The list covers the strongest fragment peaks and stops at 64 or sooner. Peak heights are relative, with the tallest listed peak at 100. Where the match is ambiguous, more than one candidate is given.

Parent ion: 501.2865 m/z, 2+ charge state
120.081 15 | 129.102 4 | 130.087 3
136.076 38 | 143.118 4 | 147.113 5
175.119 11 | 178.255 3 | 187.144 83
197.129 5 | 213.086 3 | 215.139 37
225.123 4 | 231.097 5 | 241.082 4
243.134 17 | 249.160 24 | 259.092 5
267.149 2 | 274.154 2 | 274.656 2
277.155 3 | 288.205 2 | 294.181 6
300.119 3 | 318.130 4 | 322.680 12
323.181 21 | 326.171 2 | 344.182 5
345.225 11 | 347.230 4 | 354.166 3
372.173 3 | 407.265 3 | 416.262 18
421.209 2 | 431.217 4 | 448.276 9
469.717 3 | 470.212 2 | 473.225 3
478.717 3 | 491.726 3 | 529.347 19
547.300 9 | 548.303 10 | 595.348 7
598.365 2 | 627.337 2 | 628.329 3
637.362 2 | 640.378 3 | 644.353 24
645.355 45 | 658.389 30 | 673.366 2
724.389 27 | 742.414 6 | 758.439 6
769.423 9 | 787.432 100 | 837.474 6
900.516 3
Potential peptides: {"TLEELAGIR": "99%"}
Modifications: none | Error: +3.1 ppm | Intensity explained: 50% | Precursor neutral mass: 1000.558 Da | Stretches of unproven order: none
Peaks accounted for: 175.119 -> y_1, 288.205 -> y_2, 345.225 -> y_3, 416.262 -> y_4, 529.347 -> y_5, 658.389 -> y_6, 787.432 -> y_7, 900.516 -> y_8, 215.139 -> b_2, 344.182 -> b_3, 473.225 -> b_4, 640.378 -> y_6-H2O, 769.423 -> y_7-H2O, 197.129 -> b_2-H2O, 326.171 -> b_3-H2O, 187.144 -> a_2, 225.123 -> int LE-H2O, 243.134 -> int LE
Apparently also in the isolation window: EEFFTSLK, charge 2, m/z 500.75; its peaks: 147.113 -> y_1, 259.092 -> b_2, 347.230 -> y_3, 448.276 -> y_4, 595.348 -> y_5, 742.414 -> y_6

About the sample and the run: The sample was obtained from Moorella thermoacetica ATCC 39073. Conditions of this sample: strain: ATCC 39073. The proteins underwent trypsin digestion. Instrument and fragmentation method: Orbitrap Fusion Lumos, HCD.